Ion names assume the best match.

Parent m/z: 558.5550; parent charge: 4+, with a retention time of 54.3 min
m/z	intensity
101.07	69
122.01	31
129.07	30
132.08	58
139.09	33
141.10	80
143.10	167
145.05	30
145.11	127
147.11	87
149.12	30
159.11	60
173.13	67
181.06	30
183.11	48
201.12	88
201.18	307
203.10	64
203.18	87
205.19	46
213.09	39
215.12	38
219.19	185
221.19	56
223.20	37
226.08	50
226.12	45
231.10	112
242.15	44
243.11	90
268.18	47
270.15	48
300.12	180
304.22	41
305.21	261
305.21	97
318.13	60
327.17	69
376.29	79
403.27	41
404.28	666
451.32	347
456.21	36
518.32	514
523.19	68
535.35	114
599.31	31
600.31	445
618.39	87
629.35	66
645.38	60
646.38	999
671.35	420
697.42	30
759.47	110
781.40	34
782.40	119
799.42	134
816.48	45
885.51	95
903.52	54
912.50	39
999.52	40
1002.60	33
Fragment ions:
451.32,y1
600.31,y2
671.35,y3
799.42,y4
912.50,y5
999.52,y6
404.28,b1
518.32,b2
646.38,b3
759.47,b4
816.48,b5
903.52,b6
1002.60,b7
781.40,y4-H2O
782.40,y4-NH3
629.35,b3-NH3
885.51,b6-H2O
376.29,a1
618.39,a3
173.13,int. VT-CO
201.12,int. VT
203.10,int. TE-CO
231.10,int. TE
242.15,int. QI
243.11,int. NQ
300.12,int. TES-H2O
318.13,int. TES
101.07,immonium Q
305.21,whole tag
Ranked matches:
1. (+304.21)-VNQIGSVTESLQAC(+45.99)K(+304.21) (0.90)
2. (+304.21)-VNQIGSVTESIQAC(+45.99)K(+304.21) (0.05)
Mass alone cannot separate the I and L versions.
Formula: C80[13C]14H163N25[15N]2O30S2 | Share of listed intensity explained: 67% | Backbone bonds with an ion: 13 of 14 | Order not shown by the fragments: T8-E9

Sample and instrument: Species: Homo sapiens. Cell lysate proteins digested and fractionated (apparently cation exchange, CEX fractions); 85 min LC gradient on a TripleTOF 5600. Sample conditions: strain: Calu-3; material: cells. Proteins were digested with trypsin. Spectra were acquired on TripleTOF 5600.